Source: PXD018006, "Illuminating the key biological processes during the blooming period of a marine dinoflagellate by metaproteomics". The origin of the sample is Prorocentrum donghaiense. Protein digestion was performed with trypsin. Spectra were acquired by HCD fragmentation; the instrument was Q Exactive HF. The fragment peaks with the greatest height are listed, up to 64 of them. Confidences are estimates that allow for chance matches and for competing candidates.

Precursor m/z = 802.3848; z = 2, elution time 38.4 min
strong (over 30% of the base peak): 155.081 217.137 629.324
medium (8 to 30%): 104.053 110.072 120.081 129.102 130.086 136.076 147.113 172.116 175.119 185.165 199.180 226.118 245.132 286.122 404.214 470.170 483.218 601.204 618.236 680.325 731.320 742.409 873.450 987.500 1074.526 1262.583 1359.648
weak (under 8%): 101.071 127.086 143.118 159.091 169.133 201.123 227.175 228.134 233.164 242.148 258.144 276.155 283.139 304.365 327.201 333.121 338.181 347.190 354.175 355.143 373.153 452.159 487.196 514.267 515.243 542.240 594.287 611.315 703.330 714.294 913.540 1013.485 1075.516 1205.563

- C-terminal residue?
  Residue: lysine (K).

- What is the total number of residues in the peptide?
  It has 15 residues.

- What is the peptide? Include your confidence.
  MIPGMSNMLPQGAEK
Conf.: 99%
Other candidates: -

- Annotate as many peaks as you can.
  147.113: y1+, 276.155: y2+, 347.190: y3+, 404.214: y4+, 629.324: y6+, 742.409: y7+, 873.450: y8+, 987.500: y9+, 1074.526: y10+, 1205.563: y11+, 1262.583: y12+, 1359.648: y13+, 680.325: y13++, 245.132: b2+, 731.320: b7+, 129.102: y1-H2O+, 130.086: y1-NH3+, 258.144: y2-H2O+, 514.267: y5-H2O+, 515.243: y5-NH3+, 611.315: y6-H2O+, 714.294: b7-NH3+, 217.137: a2+, 703.330: a7+, 127.086: int PG-CO, 155.081: int PG, 226.118: int PQ, 283.139: int PQG, 286.122: int PGM, 333.121: int MSN, 354.175: int PQGA, 373.153: int PGMS, 483.218: int PQGAE, 487.196: int PGMSN, 618.236: int PGMSNM, 101.071: imm Q, 104.053: imm M

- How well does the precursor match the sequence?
  The theoretical value, m/z 802.3857, yields a relative error of -1.1 ppm.

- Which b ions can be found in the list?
  b2 and b7.